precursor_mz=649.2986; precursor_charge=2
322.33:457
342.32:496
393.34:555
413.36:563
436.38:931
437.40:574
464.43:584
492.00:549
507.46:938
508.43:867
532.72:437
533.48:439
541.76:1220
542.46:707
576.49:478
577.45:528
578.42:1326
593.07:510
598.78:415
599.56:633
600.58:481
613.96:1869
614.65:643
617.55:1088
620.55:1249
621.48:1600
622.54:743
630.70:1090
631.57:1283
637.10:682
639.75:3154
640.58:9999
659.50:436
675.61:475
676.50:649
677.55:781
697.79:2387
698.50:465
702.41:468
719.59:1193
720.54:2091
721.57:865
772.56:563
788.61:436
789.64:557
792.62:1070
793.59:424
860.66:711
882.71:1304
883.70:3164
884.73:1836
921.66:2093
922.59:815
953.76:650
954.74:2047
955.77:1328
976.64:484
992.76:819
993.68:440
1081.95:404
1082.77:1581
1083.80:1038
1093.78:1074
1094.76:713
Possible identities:
  GM[Oxidation]TAEDVNAAFR: secure, 99%
Modified residues: oxidation on M2; Formula: C53H84N16O20S; Error: +4.5 ppm; Cleavages seen: 9 of 11; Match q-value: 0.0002
Peak assignments:
322.33,y2
393.34,y3
464.43,y4
578.42,y5
621.48,b6
622.54,b6 isotope
640.58,parent-H2O++
677.55,y6
702.41,b7-H2O
720.54,b7
721.57,b7 isotope
792.62,y7
793.59,y7 isotope
921.66,y8
922.59,y8 isotope
976.64,b10
992.76,y9
993.68,y9 isotope
1093.78,y10
1094.76,y10 isotope

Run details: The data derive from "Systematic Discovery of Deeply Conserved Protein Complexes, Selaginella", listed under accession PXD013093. The sample was prepared from Selaginella moellendorffii. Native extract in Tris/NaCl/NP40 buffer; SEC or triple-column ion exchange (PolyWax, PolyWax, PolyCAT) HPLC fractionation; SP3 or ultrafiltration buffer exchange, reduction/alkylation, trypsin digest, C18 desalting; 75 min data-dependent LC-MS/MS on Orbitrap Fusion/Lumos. Conditions of this sample: run type: fraction series; material: green tissue; extract: native protein extract, size exclusion chromatography; fraction: SEC fraction 05. Proteins were subjected to digestion with trypsin. The spectra were recorded on Orbitrap Fusion Lumos. Low-resolution MS/MS; allow 0.5 m/z on fragment masses.